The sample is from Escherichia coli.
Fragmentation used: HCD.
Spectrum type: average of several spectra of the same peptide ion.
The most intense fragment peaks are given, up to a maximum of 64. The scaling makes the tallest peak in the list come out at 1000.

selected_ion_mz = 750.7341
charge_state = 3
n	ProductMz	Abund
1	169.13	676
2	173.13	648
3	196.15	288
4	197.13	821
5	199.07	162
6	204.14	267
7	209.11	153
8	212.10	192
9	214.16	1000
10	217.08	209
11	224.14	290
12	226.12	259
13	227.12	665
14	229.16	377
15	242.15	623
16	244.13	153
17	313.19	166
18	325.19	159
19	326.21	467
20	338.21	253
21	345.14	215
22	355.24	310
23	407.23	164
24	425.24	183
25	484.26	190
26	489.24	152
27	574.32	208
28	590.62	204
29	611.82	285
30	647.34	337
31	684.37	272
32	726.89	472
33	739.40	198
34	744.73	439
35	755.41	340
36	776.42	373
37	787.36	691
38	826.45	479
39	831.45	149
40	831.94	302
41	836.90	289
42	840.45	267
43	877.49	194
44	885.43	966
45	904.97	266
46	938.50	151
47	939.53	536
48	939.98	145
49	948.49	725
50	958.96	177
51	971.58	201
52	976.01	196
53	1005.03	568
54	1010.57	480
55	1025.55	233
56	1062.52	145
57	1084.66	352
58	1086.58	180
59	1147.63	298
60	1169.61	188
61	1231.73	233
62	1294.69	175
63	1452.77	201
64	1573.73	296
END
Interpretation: QLLSEQVSAFHALAASLKEHA
Estimated confidence: firm
Molecular formula: C100H160N28O31; Bonds covered: 15 of 20
Labelled peaks: 199.07 -> int(SE-H2O); 209.11 -> y2-H2O; 214.16 -> a2; 217.08 -> int(SE); 224.14 -> b2-H2O; 227.12 -> y2; 242.15 -> b2; 338.21 -> b3-NH3; 345.14 -> int(SEQ); 355.24 -> b3; 425.24 -> b4-NH3; 484.26 -> y4; 574.32 -> y11²⁺; 611.82 -> b11-H2O²⁺; 647.34 -> b12-H2O²⁺; 684.37 -> y6; 726.89 -> y14²⁺; 739.40 -> b14-H2O²⁺; 744.73 -> precursor-H2O³⁺; 755.41 -> y7; 776.42 -> y15²⁺; 826.45 -> y8; 831.45 -> y16-H2O²⁺; 831.94 -> y16-NH3²⁺; 840.45 -> y16²⁺; 904.97 -> y17²⁺; 938.50 -> b9-H2O; 939.53 -> y9; 939.98 -> y18-NH3²⁺; 948.49 -> y18²⁺; 1005.03 -> y19²⁺; 1010.57 -> y10; 1147.63 -> y11; 1294.69 -> y12; 1452.77 -> y14